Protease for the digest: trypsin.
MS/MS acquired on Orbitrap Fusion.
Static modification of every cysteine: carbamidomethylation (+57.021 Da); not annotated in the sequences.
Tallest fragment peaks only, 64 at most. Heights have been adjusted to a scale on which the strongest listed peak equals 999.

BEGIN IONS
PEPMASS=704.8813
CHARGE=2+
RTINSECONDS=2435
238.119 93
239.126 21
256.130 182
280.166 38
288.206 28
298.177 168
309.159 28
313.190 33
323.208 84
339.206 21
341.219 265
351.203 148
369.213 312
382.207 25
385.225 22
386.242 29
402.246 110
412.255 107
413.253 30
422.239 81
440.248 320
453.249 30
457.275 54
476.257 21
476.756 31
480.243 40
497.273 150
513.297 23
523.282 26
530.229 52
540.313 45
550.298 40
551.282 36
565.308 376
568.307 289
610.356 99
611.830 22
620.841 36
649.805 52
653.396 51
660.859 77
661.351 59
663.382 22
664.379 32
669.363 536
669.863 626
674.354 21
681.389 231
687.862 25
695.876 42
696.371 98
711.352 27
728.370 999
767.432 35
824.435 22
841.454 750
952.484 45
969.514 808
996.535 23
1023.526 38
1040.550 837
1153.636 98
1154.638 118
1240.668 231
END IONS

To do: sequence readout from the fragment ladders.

The precursor, m/z 704.8813 with charge state 2+, has neutral mass 1407.748 Da.

y ladder (C-terminus first), start = water + proton (19.018):
y2 288.206: +269.188 = a gap consistent with L/I + R
y3 402.246: +114.040 = N
y4 565.308: +163.062 = Y
y5 728.370: +163.062 = Y
y6 841.454: +113.084 = L/I
y7 969.514: +128.060 = Q
y8 1040.550: +71.036 = A
y9 1153.636: +113.086 = L/I
y10 1240.668: +87.032 = S
MH+ - last y ion: 168.09 = a gap consistent with A + P

From the N-terminus, the b series, with one proton (1.007) as its origin:
b? 256.130: +255.123 = a gap of unknown composition
b? 369.213: +113.083 = L/I
b? 440.248: +71.035 = A
b? 568.307: +128.059 = Q
b? 681.389: +113.082 = L/I

Together the steps give {168.09}SLAQLYYN{269.188}, with each open stretch written as its mass. L is written for L/I.

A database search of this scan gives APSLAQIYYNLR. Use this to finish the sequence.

Gap 168.09 -> AP (168.090)
Gap 269.188 -> LR (269.185)
Its calculated mass is 1407.751 Da, and the precursor gives 1407.748.

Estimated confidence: confident
Peaks accounted for: b3-H2O at 238.119 | b3 at 256.130 | int(PSL-H2O) at 280.166 | y2 at 288.206 | int(PSL) at 298.177 | a4 at 341.219 | b4-H2O at 351.203 | b4 at 369.213 | y3 at 402.246 | a5 at 412.255 | b5-H2O at 422.239 | b5 at 440.248 | int(PSLAQ) at 497.273 | a6 at 540.313 | b6-H2O at 550.298 | b6-NH3 at 551.282 | y4 at 565.308 | b6 at 568.307 | int(PSLAQI) at 610.356 | y10-H2O^2 at 611.830 | y10^2 at 620.841 | a7 at 653.396 | b7-H2O at 663.382 | y11^2 at 669.363 | y11^2 M+1 at 669.863 | b7 at 681.389 | p-H2O^2 at 695.876 | p-NH3^2 at 696.371 | y5-NH3 at 711.352 | y5 at 728.370 | y6-NH3 at 824.435 | y6 at 841.454 | y7-NH3 at 952.484 | y7 at 969.514 | y8-NH3 at 1023.526 | y8 at 1040.550 | y9 at 1153.636 | y9 M+1 at 1154.638 | y10 at 1240.668